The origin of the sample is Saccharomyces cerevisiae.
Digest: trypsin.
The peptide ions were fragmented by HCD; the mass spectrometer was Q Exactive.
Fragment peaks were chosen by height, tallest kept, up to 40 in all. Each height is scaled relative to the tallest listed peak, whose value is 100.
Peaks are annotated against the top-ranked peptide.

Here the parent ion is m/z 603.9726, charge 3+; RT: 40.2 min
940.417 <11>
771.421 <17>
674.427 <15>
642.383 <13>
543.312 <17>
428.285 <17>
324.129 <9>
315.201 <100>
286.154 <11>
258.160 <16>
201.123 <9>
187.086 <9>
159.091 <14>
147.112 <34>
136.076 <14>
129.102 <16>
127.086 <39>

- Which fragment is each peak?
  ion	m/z
y1-H2O	129.10
y1	147.11
immonium W	159.09
y2-NH3	201.12
a2	258.16
b2	286.15
y3	315.20
int(DAH)	324.13
y4	428.29
y5	543.31
y6	642.38
y7	771.42
b8	940.42

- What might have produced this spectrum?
  VWDAHTETVEVDIPAK, 0.99

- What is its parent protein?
  Target of rapamycin complex 1 subunit KOG1 (KOG1, P38873), residues 1335 to 1350.

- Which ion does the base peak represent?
  m/z 315.201 represents y3, namely the last 3 residues (PAK), charge 1+.

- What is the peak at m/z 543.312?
  It is y5 at m/z 543.312: the last 5 residues (DIPAK), charge 1+.

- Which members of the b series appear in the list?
  b2 and b8.